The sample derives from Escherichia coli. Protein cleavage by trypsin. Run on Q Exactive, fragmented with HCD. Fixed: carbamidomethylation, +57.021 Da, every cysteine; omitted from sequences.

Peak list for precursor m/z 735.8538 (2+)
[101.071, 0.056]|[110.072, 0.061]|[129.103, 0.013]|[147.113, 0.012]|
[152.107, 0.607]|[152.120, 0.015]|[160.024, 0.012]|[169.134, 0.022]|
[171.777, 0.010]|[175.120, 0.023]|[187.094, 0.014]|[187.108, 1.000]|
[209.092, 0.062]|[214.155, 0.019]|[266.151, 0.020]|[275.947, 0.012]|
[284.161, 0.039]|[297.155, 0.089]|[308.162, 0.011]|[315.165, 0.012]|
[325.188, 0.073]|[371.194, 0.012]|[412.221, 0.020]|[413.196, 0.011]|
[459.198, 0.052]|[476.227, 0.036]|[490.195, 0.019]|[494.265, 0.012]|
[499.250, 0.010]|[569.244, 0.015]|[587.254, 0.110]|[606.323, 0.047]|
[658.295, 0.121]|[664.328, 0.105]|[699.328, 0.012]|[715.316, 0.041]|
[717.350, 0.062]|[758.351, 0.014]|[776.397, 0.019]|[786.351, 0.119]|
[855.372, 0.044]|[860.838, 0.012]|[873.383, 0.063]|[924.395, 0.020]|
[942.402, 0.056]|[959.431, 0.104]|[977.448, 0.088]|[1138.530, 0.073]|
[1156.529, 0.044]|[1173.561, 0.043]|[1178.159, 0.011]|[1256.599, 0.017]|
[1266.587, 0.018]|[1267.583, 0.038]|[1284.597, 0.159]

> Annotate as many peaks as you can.
y2 +PA 187.108 | y3 +Q 315.165 | b4 459.198 | b5 +Q 587.254 | b6 +A 658.295 | b7 +G 715.316 | b8 +A 786.351 | b9 +S 873.383 | b11 +SK[Crotonyl] 1156.529 | b12 +Q 1284.597 | y3-18 297.155 | y4-17 494.265 | b5-18 569.244 | b9-18 855.372 | b10-18 942.402 | b11-18 1138.530 | b12-18 1266.587 | b12-17 1267.583 | a12 1256.599 | int SK[Crotonyl]-18 266.151 | int SK[Crotonyl] 284.161 | int K[Crotonyl]Q 325.188 | int SSK[Crotonyl] 371.194 | int SK[Crotonyl]Q 412.221 | int SSK[Crotonyl]Q 499.250 | Imm-Q 101.071 | Imm-H 110.072

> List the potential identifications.
* SFSHQAGASSK[Crotonyl]QPA (confidence 90%)

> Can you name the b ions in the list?
b4, b5, b6, b7, b8, b9, b11 and b12.